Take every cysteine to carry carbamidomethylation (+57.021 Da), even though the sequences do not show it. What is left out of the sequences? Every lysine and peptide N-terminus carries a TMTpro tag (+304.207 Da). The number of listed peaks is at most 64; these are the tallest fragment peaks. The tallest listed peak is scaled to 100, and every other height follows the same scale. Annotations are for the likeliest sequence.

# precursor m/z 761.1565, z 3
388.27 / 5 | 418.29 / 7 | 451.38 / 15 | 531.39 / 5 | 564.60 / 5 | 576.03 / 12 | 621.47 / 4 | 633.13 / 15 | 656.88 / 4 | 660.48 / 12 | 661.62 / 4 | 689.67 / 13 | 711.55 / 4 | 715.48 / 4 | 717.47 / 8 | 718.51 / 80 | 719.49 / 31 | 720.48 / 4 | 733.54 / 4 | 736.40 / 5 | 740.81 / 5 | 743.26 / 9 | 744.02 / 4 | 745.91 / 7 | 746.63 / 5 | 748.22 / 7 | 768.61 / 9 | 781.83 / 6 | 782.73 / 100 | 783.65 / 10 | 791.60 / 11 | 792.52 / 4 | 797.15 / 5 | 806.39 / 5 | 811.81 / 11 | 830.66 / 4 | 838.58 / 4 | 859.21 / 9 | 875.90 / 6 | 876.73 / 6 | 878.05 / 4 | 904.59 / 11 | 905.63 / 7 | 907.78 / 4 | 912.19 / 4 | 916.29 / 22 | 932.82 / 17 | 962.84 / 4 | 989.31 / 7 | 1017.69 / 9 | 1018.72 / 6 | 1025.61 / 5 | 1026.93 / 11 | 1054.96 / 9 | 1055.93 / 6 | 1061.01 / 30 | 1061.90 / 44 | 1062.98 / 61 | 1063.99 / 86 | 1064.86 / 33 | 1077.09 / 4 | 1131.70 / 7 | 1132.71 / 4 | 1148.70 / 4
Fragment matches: 782.73: b8++, 718.51: y4+, 719.49: y4+ M+1, 916.29: b11++, 932.82: y11++, 633.13: y6++, 451.38: y1+, 689.67: y7++, 660.48: b3+, 576.03: y5++, 811.81: y9++, 791.60: b4+, 904.59: b5+, 1017.69: b6+, 418.29: b1+, 905.63: b5+ M+1, 1131.70: b7+, 1018.72: b6+ M+1, 564.60: y2+, 531.39: b2+, 621.47: y3+, 661.62: b3+ M+1, 792.52: b4+ M+1, 1132.71: b7+ M+1
Best match: LLEMILNKPGLK
Confidence: 0.99
Molecular formula: C87[13C]21H188N18[15N]6O25S | Precursor mass error: +2.3 ppm | Intensity explained: 48% | Protein match: Aldo-keto reductase family 1 member C2 (AKR1C2, P52895) | Protein positions: 172-183 | Taxon: Homo sapiens | Neutral mass: 2280.448 Da

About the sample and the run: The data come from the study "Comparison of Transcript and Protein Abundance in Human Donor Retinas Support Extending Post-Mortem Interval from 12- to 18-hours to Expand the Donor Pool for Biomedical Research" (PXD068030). The sample material stems from Homo sapiens. Recorded for this sample: material: retina (macular punch inferior to fovea); mixed in multiplex: post-mortem interval 12 h and 18 h, 7 donors; fraction: high pH fraction 50% acetonitrile. Digested with trypsin. Run on Orbitrap Eclipse, fragmented with CID. Fragments were measured at unit resolution, so match them within 0.5 m/z.